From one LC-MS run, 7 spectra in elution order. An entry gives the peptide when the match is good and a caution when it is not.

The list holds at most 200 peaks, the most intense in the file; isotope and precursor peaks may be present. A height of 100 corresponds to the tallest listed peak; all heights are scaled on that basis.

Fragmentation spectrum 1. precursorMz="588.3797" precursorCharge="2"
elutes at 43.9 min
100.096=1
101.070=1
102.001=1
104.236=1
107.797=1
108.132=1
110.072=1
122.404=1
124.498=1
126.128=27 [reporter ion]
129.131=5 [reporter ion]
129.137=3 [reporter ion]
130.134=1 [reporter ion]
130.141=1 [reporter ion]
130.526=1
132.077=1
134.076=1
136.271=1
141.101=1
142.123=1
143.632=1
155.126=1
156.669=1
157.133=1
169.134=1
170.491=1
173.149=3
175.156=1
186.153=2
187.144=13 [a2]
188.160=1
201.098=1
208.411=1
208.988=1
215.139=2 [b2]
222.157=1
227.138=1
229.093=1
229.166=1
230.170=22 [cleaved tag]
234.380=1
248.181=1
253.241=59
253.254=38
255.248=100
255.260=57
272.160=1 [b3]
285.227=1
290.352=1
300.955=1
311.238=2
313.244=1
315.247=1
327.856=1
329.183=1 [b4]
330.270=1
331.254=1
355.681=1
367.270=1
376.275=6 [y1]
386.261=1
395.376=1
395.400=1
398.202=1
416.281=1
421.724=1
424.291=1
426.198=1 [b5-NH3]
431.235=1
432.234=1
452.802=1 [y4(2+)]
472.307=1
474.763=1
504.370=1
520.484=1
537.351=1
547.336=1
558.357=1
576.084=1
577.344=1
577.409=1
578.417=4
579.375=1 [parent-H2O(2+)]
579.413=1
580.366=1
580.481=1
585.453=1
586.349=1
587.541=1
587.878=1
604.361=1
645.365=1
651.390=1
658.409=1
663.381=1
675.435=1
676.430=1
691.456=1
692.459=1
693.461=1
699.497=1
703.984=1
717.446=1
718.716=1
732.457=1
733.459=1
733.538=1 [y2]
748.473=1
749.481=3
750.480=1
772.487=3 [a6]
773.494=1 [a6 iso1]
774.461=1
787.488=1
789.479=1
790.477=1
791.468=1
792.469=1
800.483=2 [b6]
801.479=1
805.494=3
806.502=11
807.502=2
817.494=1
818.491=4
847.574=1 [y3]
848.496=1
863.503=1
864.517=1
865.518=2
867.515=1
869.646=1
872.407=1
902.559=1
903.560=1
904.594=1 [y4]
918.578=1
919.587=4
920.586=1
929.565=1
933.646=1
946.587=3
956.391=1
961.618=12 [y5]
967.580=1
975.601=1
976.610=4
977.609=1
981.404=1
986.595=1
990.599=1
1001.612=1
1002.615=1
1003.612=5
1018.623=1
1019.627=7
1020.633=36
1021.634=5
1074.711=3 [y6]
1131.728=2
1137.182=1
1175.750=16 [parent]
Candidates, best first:
#1 TLGGNK(+229.16)K(+229.16) (confidence 45%)
Observed mass: 1174.745 Da

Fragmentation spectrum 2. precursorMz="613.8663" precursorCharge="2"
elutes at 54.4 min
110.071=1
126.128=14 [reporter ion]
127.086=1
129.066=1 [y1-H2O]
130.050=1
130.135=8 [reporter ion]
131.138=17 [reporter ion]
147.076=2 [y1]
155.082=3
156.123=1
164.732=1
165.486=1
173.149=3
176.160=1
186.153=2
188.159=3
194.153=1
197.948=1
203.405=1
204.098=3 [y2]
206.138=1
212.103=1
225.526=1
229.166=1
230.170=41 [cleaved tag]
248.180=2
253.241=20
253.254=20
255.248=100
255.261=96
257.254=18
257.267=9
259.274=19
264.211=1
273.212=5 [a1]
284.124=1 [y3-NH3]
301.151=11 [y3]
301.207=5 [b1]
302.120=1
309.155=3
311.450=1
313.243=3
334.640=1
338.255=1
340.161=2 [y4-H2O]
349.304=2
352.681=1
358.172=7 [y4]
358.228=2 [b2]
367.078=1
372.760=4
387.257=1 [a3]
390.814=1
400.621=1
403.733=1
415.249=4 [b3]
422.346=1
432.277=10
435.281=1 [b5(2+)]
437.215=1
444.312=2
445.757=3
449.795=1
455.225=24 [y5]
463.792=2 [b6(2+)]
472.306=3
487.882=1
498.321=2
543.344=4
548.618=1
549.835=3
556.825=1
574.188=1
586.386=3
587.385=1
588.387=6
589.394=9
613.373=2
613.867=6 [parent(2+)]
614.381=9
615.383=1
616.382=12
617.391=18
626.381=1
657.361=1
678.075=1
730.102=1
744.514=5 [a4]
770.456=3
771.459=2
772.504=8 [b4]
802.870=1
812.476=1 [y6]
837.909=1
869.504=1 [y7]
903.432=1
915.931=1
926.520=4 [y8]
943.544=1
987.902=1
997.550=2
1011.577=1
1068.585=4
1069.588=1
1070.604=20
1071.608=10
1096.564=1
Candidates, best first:
#1 (+229.16)-AGGK(+229.16)PGPGQ (confidence 90%)
Theoretical neutral mass: 1225.7185 Da
Observed mass: 1225.718 Da

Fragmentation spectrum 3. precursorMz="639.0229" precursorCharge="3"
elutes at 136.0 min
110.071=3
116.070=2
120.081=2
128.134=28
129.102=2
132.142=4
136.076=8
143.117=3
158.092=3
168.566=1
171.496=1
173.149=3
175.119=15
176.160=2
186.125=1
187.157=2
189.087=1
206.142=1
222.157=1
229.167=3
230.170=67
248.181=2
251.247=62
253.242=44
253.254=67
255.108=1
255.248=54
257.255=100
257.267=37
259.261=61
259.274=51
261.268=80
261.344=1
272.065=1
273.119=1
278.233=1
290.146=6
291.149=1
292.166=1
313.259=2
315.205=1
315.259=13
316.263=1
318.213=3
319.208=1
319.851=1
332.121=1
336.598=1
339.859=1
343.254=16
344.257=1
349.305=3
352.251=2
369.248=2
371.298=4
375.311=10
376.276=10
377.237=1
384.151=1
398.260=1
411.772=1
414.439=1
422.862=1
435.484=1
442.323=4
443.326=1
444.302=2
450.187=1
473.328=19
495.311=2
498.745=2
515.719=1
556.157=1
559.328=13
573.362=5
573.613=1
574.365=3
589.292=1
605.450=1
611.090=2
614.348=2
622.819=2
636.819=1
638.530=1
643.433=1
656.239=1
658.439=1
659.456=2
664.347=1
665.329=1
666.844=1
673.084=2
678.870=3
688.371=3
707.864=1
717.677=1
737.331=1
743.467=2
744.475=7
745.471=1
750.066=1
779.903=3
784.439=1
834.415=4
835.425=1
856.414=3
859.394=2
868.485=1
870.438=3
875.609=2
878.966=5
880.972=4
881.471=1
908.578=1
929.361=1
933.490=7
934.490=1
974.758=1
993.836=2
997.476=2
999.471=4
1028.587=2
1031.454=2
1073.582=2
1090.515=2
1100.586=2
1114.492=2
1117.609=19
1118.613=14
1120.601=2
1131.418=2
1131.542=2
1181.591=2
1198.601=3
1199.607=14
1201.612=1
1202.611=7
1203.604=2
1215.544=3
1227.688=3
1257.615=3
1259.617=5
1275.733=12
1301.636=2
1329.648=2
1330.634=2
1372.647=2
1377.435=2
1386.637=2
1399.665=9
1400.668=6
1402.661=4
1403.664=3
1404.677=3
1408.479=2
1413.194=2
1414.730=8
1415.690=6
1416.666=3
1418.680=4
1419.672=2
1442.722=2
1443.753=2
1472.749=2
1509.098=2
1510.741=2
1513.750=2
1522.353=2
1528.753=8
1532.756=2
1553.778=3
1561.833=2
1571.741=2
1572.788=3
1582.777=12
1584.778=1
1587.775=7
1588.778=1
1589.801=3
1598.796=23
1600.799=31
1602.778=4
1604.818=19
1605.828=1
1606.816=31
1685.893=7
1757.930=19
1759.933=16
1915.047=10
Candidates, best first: none found
Observed mass: 1914.047 Da

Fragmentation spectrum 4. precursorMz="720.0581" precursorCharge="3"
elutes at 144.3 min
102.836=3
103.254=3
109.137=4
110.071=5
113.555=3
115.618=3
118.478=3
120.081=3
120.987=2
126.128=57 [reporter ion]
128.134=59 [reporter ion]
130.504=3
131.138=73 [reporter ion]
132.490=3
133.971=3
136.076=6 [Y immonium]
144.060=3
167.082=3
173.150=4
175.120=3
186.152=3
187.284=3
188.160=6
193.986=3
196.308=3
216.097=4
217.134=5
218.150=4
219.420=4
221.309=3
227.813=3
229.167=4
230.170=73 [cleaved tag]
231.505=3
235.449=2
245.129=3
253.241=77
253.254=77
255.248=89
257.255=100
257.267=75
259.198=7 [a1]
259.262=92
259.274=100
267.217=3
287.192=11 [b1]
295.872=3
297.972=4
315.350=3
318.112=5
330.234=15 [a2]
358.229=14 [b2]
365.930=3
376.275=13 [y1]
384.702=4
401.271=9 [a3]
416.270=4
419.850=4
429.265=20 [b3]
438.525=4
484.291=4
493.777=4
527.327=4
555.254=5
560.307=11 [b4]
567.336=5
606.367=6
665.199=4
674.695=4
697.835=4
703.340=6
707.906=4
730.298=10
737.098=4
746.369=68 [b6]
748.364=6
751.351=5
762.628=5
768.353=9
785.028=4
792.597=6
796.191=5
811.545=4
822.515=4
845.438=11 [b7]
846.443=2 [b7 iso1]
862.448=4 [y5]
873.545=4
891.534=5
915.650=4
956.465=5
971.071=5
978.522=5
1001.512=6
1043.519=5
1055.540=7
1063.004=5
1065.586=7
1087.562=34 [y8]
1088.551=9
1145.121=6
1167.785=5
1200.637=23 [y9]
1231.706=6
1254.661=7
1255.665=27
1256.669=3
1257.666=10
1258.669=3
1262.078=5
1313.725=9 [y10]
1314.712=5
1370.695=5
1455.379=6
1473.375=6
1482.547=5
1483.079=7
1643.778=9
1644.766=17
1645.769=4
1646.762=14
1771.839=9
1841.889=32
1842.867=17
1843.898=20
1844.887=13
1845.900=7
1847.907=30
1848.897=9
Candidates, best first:
#1 (+229.16)-GAAMADVILPGAAYTEK(+229.16) with a sodium ion in place of a proton (+21.982 Da) (unlocalised) (confidence 90%)
Observed mass: 2157.152 Da

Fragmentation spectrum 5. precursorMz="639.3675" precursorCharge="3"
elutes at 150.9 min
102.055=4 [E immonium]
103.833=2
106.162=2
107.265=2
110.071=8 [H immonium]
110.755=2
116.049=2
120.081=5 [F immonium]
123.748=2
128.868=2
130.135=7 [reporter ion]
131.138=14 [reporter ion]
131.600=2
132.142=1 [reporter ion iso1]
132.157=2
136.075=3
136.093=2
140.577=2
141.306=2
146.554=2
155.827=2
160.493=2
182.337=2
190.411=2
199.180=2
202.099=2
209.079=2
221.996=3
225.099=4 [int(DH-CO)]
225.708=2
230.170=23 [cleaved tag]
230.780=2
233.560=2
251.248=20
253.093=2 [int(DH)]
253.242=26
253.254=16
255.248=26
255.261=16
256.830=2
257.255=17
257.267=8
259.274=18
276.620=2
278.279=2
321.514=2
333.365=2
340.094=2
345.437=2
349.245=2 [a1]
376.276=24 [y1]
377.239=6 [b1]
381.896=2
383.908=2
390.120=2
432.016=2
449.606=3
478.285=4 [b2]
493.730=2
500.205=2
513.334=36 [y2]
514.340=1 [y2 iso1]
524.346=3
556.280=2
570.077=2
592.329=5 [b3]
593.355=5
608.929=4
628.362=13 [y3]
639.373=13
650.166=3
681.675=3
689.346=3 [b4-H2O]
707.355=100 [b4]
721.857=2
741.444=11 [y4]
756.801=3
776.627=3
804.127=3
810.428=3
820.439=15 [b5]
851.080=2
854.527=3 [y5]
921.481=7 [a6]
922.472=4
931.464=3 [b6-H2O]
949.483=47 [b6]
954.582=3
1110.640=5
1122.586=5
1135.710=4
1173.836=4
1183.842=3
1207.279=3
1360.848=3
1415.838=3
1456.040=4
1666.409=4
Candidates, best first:
#1 (+229.16)-FTNDIEIIIDHK(+229.16) (confidence 99%)
Theoretical neutral mass: 1915.0821 Da
Observed mass: 1915.081 Da

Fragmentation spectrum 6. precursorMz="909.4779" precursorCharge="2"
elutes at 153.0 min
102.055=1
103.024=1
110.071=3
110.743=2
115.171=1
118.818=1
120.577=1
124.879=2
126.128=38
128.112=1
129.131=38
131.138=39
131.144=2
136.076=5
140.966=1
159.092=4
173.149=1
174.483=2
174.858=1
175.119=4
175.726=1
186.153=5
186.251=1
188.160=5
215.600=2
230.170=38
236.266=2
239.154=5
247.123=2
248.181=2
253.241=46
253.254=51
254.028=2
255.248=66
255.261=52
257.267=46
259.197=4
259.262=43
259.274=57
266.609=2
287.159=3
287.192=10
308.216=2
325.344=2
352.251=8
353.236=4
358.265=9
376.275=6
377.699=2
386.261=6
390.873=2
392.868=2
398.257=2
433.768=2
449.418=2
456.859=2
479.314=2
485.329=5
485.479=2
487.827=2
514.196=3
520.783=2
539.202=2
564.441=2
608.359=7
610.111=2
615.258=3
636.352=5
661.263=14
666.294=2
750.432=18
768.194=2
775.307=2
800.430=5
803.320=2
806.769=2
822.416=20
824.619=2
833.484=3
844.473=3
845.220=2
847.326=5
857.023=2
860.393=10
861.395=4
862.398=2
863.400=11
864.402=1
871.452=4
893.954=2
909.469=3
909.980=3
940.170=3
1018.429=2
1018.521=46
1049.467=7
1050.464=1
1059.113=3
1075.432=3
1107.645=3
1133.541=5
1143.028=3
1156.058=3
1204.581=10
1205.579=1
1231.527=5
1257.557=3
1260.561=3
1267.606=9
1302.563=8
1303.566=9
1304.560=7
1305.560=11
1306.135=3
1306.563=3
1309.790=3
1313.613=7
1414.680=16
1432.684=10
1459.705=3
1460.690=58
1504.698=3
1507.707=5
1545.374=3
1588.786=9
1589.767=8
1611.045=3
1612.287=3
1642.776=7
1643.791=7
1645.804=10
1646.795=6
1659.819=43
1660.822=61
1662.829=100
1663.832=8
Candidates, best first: no reliable match
Observed mass: 1816.941 Da

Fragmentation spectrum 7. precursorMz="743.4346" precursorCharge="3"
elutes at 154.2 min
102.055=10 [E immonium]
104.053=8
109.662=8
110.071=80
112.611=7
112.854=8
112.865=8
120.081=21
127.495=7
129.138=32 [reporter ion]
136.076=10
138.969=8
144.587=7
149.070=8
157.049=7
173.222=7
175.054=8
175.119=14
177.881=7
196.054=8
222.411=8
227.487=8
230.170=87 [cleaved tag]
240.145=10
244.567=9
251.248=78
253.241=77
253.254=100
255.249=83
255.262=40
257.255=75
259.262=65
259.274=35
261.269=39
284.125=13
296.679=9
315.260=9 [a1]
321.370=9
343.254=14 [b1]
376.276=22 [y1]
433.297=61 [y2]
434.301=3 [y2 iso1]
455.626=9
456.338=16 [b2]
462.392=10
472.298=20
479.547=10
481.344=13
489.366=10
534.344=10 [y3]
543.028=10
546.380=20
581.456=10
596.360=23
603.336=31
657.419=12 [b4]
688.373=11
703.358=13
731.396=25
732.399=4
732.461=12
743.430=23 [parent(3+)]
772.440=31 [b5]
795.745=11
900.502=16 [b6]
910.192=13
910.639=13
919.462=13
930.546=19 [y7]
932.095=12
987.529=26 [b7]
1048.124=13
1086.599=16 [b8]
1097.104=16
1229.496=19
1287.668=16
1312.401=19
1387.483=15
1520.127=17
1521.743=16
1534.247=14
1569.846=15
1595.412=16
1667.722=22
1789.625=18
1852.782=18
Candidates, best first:
#1 (+229.16)-ILNSN(+0.98)QSVVIPEGLTGK(+229.16) (confidence 85%)
Theoretical neutral mass: 2227.2829 Da
Observed mass: 2227.282 Da

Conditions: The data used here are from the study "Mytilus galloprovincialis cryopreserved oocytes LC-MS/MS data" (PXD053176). The sample derives from Mytilus galloprovincialis. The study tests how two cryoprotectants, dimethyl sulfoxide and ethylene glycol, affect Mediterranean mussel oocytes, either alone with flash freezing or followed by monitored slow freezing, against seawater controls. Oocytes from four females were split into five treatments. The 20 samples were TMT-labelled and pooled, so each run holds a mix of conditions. Sample details: material: oocytes; multiplexed conditions: seawater control, DMSO 1.5 M, ethylene glycol 1.5 M, each cryoprotectant with flash freezing or monitored slow freezing; fraction: 5. Enzyme: trypsin. The measurements were made on LTQ Orbitrap Elite.